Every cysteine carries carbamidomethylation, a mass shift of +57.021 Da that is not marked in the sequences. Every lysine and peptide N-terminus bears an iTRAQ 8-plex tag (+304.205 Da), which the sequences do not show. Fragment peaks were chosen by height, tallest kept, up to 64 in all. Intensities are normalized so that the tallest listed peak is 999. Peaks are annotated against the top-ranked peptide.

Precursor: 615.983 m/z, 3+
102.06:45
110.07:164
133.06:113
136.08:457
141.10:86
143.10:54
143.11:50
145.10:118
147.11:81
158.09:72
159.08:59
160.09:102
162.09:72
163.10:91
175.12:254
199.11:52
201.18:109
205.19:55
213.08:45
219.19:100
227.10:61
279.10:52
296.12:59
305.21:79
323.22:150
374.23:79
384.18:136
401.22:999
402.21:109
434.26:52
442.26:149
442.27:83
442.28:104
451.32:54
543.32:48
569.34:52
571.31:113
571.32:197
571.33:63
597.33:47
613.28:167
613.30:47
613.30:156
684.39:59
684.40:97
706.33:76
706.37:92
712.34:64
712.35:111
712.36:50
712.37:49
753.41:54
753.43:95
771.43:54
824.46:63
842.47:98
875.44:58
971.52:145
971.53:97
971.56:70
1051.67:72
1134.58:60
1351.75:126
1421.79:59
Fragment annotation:
m/z 401.22: y3
m/z 136.08: immonium Y
m/z 175.12: y1
m/z 571.32: b2
m/z 110.07: immonium H
m/z 971.52: b6
m/z 384.18: y3-NH3
m/z 842.47: b5
m/z 684.40: b3
m/z 753.43: b4-H2O
m/z 442.27: b1
m/z 305.21: intact tag
m/z 158.09: y1-NH3
m/z 824.46: b5-H2O
m/z 227.10: int(PE)
m/z 1134.58: b7
m/z 159.08: int(SA)
m/z 875.44: y7
m/z 771.43: b4
m/z 199.11: int(PE-CO)
m/z 712.36: y6
m/z 543.32: a2
m/z 613.30: y5
m/z 102.06: immonium E
ID: HELSAEYVPDPER - confident, 99%
Modifications: only the fixed ones; Formula: C74[13C]7H124N21[15N]O27; Calculated mass: 1844.9211 Da; Share of listed intensity explained: 50%; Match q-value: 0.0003; Organism: Felis catus

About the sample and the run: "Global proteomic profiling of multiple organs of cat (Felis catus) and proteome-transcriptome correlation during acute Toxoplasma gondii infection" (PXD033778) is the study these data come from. The sample was obtained from Felis catus. Conditions of this sample: time: 7 days post-infection. Digestion protease: trypsin. Spectrometer: TripleTOF 5600.